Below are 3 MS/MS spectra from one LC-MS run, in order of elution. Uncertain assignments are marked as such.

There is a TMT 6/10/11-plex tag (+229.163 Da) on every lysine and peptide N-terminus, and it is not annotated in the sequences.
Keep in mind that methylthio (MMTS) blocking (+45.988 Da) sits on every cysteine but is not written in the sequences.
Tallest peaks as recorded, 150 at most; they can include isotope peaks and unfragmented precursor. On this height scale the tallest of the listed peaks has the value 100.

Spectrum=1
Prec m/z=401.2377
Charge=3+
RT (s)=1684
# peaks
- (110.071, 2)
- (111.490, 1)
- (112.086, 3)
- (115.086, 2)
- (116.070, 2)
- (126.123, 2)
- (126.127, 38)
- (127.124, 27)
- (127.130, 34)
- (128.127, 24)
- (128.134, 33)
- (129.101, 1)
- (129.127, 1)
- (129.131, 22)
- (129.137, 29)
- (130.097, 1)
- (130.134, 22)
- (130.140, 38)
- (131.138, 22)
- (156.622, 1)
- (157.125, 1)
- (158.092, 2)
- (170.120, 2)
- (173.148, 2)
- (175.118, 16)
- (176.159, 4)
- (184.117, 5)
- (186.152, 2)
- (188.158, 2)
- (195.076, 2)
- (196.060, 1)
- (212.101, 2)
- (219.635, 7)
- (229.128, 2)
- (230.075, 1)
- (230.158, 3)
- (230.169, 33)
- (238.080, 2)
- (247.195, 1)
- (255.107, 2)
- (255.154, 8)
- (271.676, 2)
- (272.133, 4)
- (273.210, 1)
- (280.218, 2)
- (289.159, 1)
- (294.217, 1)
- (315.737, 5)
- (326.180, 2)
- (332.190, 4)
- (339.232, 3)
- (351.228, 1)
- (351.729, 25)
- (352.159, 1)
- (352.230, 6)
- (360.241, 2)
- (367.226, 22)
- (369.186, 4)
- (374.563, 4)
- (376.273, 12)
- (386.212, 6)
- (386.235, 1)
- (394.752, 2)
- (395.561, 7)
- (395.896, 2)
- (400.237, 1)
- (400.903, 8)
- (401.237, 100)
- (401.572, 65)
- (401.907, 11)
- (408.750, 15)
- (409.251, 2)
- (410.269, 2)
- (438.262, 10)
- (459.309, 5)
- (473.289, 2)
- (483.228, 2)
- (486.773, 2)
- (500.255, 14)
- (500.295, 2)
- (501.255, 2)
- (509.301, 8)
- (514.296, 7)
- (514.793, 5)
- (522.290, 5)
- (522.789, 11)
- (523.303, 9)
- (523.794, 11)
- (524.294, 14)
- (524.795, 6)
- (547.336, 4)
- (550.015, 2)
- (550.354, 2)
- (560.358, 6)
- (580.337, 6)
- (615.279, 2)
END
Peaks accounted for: no assignments
Likeliest peptide: no peptide assigned
Precursor neutral mass: 1200.691 Da

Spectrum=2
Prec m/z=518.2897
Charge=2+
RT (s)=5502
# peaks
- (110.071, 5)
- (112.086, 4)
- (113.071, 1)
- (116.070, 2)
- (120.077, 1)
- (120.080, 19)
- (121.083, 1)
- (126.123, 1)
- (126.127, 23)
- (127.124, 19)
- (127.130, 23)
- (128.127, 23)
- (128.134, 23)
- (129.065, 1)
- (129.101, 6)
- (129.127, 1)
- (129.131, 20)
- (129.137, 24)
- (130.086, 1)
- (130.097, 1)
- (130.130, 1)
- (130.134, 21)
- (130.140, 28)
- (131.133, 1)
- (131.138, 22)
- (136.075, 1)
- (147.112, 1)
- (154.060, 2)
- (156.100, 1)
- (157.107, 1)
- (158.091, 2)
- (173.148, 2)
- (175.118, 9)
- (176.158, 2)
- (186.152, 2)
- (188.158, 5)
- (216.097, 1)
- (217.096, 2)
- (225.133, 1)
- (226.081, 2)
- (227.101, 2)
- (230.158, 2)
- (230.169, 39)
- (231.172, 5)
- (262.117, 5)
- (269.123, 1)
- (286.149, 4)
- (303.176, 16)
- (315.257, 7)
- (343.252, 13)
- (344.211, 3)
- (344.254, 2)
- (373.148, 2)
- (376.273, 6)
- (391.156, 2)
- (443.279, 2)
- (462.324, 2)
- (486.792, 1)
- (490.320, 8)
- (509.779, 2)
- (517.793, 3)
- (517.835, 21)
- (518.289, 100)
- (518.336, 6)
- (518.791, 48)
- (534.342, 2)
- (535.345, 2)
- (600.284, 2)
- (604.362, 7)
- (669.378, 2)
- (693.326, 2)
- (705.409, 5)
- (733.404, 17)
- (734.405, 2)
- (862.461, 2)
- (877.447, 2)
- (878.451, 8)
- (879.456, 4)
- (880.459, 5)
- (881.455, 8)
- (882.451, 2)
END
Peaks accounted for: no assignments
Likeliest peptide: unknown
Precursor neutral mass: 1034.565 Da

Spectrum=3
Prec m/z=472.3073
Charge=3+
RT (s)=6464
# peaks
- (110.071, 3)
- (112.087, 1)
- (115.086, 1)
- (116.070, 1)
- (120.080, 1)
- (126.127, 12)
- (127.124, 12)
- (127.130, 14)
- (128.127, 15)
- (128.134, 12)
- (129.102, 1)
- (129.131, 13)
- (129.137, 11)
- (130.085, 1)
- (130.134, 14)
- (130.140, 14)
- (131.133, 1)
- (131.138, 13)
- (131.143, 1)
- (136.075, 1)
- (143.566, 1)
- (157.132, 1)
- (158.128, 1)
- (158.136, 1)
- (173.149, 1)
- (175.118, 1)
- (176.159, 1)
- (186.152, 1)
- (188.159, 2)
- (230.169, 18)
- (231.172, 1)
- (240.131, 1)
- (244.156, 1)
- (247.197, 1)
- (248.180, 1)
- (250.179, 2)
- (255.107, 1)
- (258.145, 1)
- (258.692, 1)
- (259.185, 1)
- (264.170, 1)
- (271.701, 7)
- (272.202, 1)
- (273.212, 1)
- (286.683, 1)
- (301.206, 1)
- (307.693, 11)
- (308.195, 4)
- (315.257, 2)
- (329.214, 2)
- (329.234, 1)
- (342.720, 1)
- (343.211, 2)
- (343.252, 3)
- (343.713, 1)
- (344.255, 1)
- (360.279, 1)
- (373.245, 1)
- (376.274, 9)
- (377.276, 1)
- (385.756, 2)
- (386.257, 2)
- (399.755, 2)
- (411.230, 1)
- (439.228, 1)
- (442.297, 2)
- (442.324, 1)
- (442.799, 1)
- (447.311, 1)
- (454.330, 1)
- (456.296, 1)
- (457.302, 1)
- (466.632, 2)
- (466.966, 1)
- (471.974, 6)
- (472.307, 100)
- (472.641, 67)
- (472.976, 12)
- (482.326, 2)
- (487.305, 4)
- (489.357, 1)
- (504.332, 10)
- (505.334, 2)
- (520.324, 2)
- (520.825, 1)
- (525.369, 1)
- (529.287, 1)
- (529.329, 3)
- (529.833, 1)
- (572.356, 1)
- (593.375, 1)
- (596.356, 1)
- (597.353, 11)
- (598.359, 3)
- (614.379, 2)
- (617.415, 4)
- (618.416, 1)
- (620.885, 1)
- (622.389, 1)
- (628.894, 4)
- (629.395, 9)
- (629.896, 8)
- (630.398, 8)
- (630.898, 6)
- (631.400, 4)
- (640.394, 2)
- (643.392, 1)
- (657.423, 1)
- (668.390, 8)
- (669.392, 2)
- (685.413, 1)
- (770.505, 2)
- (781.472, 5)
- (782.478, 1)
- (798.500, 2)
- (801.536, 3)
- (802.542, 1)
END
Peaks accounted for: precursor^3 472.307, precursor^3 13C 472.641, tag ion 230.169, reporter ion 128.127, reporter ion 130.140, reporter ion 127.130, reporter ion 130.134, reporter ion 131.138, reporter ion 129.131, reporter ion 127.124, reporter ion 126.127, reporter ion 128.134, precursor^3 13C2 472.976, b3-NH3 597.353, reporter ion 129.137, b3^2 307.693, y2 504.332, y1 376.274, b4-NH3 668.390, b5-NH3 781.472, y3 617.415, y2-NH3 487.305, b3^2 13C 308.195, b1 343.252, b3-NH3 13C 598.359, y5 801.536, b4^2 343.211, a1 315.257, b2^2 250.179, b4-NH3 13C 669.392, b2-NH3 482.326, b3 614.379, b5^2 399.755, a5 770.505, b5 798.500, precursor-NH3^3 466.632, b7^2 520.324, y2 13C 505.334, y5 13C 802.542, b6^2 456.296, tag ion 13C 231.172, y2-NH3^2 244.156, b4^2 13C 343.713, b5-NH3 13C 782.478, y1 13C 377.276, b4 685.413, precursor-NH3^3 13C 466.966, b7^2 13C 520.825, reporter ion 131.143, a4 657.423, y3 13C 618.416, b1 13C 344.255, reporter ion 131.133, imm(R-NH3) 112.087
Likeliest peptide: IRDALIQK
How sure: probable, 90%
Precursor neutral mass: 1413.900 Da; Stretches of unproven order: none

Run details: The study's record names Mus musculus and Rattus norvegicus. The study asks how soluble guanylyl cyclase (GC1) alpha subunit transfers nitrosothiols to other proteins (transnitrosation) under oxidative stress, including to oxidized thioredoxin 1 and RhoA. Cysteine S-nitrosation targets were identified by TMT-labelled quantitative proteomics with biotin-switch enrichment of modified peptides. Protein digestion was performed with trypsin. MS instrument: Q Exactive HF.